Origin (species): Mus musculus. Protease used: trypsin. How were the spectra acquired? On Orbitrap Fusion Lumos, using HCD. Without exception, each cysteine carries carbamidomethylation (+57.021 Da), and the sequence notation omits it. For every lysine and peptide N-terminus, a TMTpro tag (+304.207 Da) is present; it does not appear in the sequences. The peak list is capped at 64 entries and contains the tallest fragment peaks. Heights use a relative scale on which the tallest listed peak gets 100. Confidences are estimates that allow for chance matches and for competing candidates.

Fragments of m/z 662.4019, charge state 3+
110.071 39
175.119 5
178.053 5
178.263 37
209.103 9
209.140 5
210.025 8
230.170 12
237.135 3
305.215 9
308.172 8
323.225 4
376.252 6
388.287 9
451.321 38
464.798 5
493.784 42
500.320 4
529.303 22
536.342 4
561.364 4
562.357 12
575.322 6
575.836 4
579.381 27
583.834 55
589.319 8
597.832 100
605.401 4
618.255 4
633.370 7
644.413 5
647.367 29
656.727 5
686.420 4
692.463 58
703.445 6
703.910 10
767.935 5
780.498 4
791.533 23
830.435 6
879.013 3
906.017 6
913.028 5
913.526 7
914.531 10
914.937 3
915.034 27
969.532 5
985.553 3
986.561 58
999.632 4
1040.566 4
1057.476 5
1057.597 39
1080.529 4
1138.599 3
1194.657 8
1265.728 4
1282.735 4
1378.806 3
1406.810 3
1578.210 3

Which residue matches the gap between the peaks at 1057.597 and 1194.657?
The difference is 137.060, which corresponds to histidine (H), residue mass 137.059.

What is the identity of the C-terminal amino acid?
The residue is lysine (K).

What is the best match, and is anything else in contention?
RIEPADAHVLQK
Estimated confidence: 0.99
Alternatives: none close

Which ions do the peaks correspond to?
- 597.832: b8(2+)
- 692.463: y3
- 986.561: b6
- 493.784: b6(2+)
- 110.071: Imm-H
- 1057.597: b7
- 451.321: y1
- 647.367: b9(2+)
- 579.381: y2
- 791.533: y4
- 529.303: b7(2+)
- 562.357: y2-NH3
- 703.910: b10(2+)
- 209.103: AH internal
- 305.215: whole tag
- 1194.657: b8
- 308.172: AHV internal
- 589.319: b8-NH3(2+)
- 633.370: y9-NH3(2+)
- 703.445: b3
- 969.532: b6-NH3
- 209.140: HV-CO internal
- 464.798: y5(2+)
- 767.935: b11(2+)
- 656.727: precursor-NH3(3+)
- 999.632: y6
- 500.320: y6(2+)
- 1265.728: y9-NH3
- 1040.566: b7-NH3
- 686.420: b3-NH3
- 1282.735: y9
- 1406.810: b10
- 1378.806: a10
- 237.135: HV internal

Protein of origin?
N-alpha-acetyltransferase 50 (Naa50, Q6PGB6), residues 141 to 152.

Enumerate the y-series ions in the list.
y1, y2, y3, y4, y5, y6 and y9.